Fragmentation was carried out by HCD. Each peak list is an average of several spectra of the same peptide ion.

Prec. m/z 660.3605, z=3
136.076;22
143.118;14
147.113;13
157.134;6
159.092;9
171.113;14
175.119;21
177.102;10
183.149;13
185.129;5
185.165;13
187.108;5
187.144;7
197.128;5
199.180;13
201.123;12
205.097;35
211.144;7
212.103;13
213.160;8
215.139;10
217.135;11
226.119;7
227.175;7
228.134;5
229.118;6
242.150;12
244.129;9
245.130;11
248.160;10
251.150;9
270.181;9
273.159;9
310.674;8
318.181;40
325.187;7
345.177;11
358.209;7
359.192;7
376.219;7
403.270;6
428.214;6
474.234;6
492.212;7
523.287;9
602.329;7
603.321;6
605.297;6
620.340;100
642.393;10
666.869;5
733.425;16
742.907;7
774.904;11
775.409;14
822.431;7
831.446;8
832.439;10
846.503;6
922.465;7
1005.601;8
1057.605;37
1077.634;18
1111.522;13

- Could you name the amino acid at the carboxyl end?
  Lysine [K].

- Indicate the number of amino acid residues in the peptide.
  The peptide has 17 residues.

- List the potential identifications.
  FGLLTDKM(+15.99)PNLLPFQTK
Confidence in the match: 99%

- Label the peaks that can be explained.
  143.118 = int(GL-CO), 147.113 = y1, 171.113 = int(GL), 177.102 = a2, 183.149 = int(LP-CO), 187.144 = int(LT-CO), 197.128 = int(LT-H2O), 199.180 = int(LL-CO), 205.097 = b2, 211.144 = int(LP), 212.103 = int(PN), 215.139 = int(LT), 217.135 = int(PF-CO), 227.175 = int(LL), 228.134 = int(NL), 244.129 = int(DK), 245.130 = int(PF), 248.160 = y2, 310.674 = y5 2+, 318.181 = b3, 325.187 = int(PNL), 345.177 = int(TDK), 358.209 = y3-H2O, 359.192 = y3-NH3, 376.219 = y3, 474.234 = int(PFQT), 492.212 = int(TDKM(+15.99)), 523.287 = y4, 602.329 = y5-H2O, 620.340 = y5, 666.869 = y11 2+, 733.425 = y6, 742.907 = y13-CH4SO 2+, 774.904 = y13 2+, 775.409 = y13 2+ 13C, 831.446 = y14 2+, 846.503 = y7, 922.465 = b8, 1057.605 = y9

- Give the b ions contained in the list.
  b2, b3 and b8.

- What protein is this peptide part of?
  NAD-dependent malic enzyme (maeA, P26616), residues 338 to 354.

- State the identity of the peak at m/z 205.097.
  m/z 205.097 is labelled b2, which refers to the first 2 residues (FG), charge 1+.